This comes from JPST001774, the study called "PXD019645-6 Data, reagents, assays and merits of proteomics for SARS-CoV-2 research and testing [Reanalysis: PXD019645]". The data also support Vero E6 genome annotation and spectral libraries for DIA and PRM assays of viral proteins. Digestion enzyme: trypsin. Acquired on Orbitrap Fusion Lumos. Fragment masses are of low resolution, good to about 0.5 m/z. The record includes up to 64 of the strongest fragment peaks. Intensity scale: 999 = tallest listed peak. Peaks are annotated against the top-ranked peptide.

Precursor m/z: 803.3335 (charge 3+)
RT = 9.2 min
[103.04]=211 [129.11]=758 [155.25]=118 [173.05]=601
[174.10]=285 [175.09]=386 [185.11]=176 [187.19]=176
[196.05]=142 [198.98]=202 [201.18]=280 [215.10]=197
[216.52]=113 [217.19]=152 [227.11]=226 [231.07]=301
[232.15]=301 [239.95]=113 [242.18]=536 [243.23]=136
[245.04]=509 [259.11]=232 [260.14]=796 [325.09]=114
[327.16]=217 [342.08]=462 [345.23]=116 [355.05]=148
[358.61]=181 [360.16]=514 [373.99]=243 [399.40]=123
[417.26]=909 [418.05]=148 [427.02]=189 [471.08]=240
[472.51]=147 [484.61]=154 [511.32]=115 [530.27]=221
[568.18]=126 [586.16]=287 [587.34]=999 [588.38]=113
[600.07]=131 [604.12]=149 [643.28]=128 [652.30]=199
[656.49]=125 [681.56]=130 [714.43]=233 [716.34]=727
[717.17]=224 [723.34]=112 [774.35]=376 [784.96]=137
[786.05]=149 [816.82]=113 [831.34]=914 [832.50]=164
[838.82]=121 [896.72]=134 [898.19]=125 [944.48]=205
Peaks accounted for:
175.09	y1 +R
360.16	y3 +GK
417.26	y4 +G
530.27	y5 +I
587.34	y6 +G
716.34	y7 +E
831.34	y8 +D
944.48	y9 +L
652.30	y12++ +EDD
774.35	y14++ +DE
838.82	y15++ +E
173.05	b2 +DG
260.14	b3 +S
588.38	y6 13C
717.17	y7 13C
832.50	y8 13C
Rank 1: DGSLEDDEDEEDDLDEGIGGKR
Probability correct: 0.99
Mods: none
Elemental formula: C94H146N26O48
Monoisotopic mass: 2406.9783 Da
Precursor mass error: +0.2 ppm
Matched intensity: 43%
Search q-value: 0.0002